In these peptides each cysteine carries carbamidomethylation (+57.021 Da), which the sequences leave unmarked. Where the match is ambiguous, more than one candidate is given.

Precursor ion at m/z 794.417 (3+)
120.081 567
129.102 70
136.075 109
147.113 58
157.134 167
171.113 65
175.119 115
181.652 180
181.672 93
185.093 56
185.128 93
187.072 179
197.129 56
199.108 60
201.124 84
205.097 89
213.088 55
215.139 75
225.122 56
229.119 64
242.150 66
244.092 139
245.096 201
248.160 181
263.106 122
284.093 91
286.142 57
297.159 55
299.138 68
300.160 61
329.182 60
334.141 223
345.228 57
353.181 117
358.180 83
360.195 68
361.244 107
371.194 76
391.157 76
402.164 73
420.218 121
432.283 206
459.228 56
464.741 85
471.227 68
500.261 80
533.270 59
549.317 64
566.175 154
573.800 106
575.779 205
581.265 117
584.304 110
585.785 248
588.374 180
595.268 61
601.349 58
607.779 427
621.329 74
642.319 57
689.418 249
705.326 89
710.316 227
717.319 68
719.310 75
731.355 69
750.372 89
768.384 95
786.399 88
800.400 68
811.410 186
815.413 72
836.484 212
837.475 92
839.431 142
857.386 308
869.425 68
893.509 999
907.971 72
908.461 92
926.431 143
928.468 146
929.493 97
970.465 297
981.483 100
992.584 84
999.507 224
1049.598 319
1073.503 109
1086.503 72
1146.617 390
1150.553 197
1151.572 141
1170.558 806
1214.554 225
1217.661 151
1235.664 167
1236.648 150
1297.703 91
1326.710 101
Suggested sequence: IGQDAVTTAAAFGEGVGFTGVALTK
Certainty: 0.99
Other possibilities: none found
Calculated monoisotopic mass: 2380.2274 Da | Intensity explained: 35% | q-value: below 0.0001 | Protein: Signal recognition particle protein (ffh, P9WGD7) | Residues: 231-255 | Observed mass: 2380.229 Da
Peak assignments:
ion	m/z
immonium F	120.081
y1-H2O	129.102
y1	147.113
b2	171.113
GEG internal	244.092
y2	248.160
DAV internal	286.142
TGVA internal	329.182
FGE internal	334.141
y3	361.244
y4	432.283
b6	584.304
y6	588.374
y7	689.418
b8-H2O	768.384
b8	786.399
y8	836.484
b9-H2O	839.431
y9	893.509
b10	928.468
y10	992.584
b11	999.507
y11	1049.598
y13-H2O	1217.661
y13	1235.664

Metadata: In terms of species, the sample is from Mycobacterium tuberculosis H37Rv. The digesting enzyme was trypsin. Acquisition was done on Orbitrap Eclipse.